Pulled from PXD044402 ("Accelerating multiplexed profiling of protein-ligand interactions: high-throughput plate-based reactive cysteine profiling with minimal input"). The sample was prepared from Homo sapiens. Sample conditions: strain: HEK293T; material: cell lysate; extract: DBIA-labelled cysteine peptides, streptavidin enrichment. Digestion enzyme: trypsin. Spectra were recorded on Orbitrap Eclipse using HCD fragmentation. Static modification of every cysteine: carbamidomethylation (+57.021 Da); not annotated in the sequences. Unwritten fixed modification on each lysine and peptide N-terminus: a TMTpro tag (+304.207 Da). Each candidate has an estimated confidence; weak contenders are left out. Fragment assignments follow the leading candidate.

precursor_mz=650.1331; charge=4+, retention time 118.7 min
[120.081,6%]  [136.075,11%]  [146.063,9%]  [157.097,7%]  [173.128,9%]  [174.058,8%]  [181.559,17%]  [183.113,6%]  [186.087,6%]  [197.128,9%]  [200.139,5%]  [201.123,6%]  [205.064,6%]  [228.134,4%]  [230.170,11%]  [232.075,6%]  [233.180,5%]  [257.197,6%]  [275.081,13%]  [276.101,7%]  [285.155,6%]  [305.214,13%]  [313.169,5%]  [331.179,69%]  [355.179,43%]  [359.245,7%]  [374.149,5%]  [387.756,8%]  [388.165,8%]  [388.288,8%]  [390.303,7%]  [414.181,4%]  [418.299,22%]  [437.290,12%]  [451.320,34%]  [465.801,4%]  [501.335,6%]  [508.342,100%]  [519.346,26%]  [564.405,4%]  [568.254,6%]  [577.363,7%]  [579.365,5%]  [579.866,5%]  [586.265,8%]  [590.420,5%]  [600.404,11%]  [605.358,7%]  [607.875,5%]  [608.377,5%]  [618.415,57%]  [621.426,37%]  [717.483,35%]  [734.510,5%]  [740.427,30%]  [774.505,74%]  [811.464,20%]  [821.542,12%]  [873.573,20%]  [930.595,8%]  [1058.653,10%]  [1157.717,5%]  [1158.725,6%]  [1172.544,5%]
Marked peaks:
y1 +K 451.320
y2 +G 508.342
y3 +L 621.426
y4 +I 734.510
y5 +S 821.542
b1 +I 418.299
b2 +T 519.346
b3 +V 618.415
b4 +V 717.483
b5 +G 774.505
b6 +V 873.573
b7 +G 930.595
b8 +Q 1058.653
b9 +V 1157.717
y4-NH3++ 359.245
b2-H2O 501.335
b3-H2O 600.404
a1 390.303
a3 590.420
internal VG 157.097
internal TV-CO 173.128
internal TV-H2O 183.113
internal GQ 186.087
internal QV-CO 200.139
internal TV 201.123
internal GM[Oxidation] 205.064
internal QV 228.134
internal AC 232.075
internal GM[Oxidation]A 276.101
internal VGQ 285.155
intact tag 305.214
b9 isotope 1158.725
Peptide call: ITVVGVGQVGM[Oxidation]ACAISILGK
Confidence: high
Also possible: none
Modifications: oxidation on M11; Elemental formula: C102[13C]14H203N25[15N]4O32S2; Theoretical neutral mass: 2596.4941 Da; Precursor mass error: +3.5 ppm; Intensity explained: 61%; Bond coverage: 14 of 19; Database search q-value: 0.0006; Protein: L-lactate dehydrogenase B chain (LDHB, P07195); Taxon: Homo sapiens